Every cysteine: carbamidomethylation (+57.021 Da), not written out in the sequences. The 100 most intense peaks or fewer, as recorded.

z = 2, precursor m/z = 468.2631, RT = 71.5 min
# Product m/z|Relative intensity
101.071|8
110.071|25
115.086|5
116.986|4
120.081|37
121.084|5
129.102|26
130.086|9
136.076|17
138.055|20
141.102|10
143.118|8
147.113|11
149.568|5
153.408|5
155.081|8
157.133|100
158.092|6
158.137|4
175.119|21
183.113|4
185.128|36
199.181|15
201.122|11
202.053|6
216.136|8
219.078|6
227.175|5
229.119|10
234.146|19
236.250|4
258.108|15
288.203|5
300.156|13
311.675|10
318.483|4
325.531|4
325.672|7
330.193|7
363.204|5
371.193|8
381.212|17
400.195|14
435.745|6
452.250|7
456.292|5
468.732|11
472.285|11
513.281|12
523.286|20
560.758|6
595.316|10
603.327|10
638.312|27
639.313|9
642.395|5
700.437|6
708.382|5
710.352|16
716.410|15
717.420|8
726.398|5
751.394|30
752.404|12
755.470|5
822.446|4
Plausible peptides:
1) ALLDAAFSK | confident
Modifications: none | Molecular formula: C43H70N10O13 | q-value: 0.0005 | Source protein: 2-oxoglutarate dehydrogenase E1 component (sucA, Q1LLP7) | Taxon: Cupriavidus metallidurans | Order not shown by the fragments: A1-L2
Annotated peaks: 157.133 a(2) | 120.081 immonium F | 185.128 b(2) | 751.394 y(7) | 638.312 y(6) | 129.102 y(1)-18 | 523.286 y(5) | 234.146 y(2) | 381.212 y(3) | 199.181 internal-LL-28 | 258.108 internal-DAA | 300.156 internal-LDA | 752.404 y(7) iso1 | 147.113 y(1) | 201.122 internal-LD-28 | 229.119 internal-LD | 639.313 y(6) iso1 | 130.086 y(1)-17 | 216.136 y(2)-18 | 371.193 internal-LDAA | 452.250 y(4) | 363.204 y(3)-18 | 227.175 internal-LL | 121.084 immonium F iso1 | 158.137 a(2) iso1

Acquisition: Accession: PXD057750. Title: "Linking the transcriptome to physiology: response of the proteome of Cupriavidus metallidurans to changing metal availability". The sample was taken from Cupriavidus metallidurans CH34. Conditions of this sample: medium: Tris-buffered mineral salt medium with sodium gluconate. Proteolytic enzyme: trypsin. MS2 spectra: HCD, acquired on Orbitrap Exploris 480.